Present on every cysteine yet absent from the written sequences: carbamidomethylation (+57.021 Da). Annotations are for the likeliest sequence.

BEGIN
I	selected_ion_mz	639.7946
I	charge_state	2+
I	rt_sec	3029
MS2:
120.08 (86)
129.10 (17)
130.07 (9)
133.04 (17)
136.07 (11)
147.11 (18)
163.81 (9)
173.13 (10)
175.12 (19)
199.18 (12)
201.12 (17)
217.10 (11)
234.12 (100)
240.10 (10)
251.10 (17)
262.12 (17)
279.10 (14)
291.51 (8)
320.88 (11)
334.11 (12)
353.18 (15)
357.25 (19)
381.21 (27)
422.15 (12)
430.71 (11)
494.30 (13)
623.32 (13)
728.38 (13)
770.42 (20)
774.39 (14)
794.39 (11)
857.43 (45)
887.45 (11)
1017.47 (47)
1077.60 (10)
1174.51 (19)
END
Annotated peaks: a2 = 234.12 | imm. F = 120.08 | y8 = 1017.47 | y7 = 857.43 | y3 = 381.21 | y6 = 770.42 | y1 = 147.11 | imm. C(cam) = 133.04 | b2 = 262.12 | y1-H2O = 129.10 | y4 = 494.30 | b3 = 422.15
Top candidate: NFCSFELFSK
P(correct): 99%
Mods: only the fixed ones
Error: -0.3 ppm
Cleavages seen: 6 of 9
Taxon: Caenorhabditis elegans
Measured neutral mass: 1277.575 Da

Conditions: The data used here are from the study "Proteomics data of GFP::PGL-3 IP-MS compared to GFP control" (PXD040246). Sample source (organism): Caenorhabditis elegans. Sample conditions: material: embryos; treatment: heat stress (26 °C); extract: GFP-Trap immunoprecipitation. Enzyme: trypsin. The mass spectrometer used was Orbitrap Exploris 480, with HCD as the fragmentation method.